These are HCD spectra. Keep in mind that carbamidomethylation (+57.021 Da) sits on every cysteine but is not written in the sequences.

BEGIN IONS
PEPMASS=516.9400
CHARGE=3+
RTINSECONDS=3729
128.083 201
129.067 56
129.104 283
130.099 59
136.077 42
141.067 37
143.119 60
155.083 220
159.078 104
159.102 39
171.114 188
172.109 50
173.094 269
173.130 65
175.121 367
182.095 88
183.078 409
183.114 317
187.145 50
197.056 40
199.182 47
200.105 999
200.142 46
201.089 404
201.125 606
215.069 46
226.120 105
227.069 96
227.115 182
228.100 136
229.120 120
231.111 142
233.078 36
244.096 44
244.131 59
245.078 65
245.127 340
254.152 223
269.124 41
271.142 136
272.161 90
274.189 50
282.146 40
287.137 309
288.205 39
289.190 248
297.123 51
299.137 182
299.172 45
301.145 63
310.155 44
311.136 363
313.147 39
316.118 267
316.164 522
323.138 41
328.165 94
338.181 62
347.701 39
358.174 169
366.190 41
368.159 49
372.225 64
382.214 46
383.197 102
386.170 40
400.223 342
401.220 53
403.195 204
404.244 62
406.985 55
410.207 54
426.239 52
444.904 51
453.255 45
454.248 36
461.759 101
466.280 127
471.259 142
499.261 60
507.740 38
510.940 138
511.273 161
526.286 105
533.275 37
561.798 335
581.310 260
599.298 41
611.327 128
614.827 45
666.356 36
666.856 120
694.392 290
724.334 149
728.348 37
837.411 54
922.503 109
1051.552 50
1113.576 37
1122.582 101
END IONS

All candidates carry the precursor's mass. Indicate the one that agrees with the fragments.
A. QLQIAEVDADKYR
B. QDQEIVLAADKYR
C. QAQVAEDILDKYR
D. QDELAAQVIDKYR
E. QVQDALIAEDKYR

Choice C (QAQVAEDILDKYR). The counts of b and y ions that match are 4 for A, 5 for B, 15 for C, 7 for D and 4 for E.

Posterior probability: 0.90
Annotation: b2 200.105; b2-NH3 183.078; y1 175.121; b3-NH3 311.136; y9²⁺ 561.798; y5 694.392; internal AED 316.118; y4 581.310; parent-NH3³⁺ 511.273; b7-H2O 724.334; parent-H2O³⁺ 510.940; y10²⁺ 611.327; y3 466.280; y11-NH3²⁺ 666.856; y7 922.503; y8²⁺ 526.286; y7²⁺ 461.759; y9 1122.582; b3 328.165; b2-H2O 182.095; y6²⁺ 404.244; y2 338.181; b4-NH3 410.207; b8-H2O 837.411; y8 1051.552; a2 172.109; internal AQV 299.172; b3-H2O 310.155; imm(Y) 136.077; y5²⁺ 347.701; y11-H2O²⁺ 666.356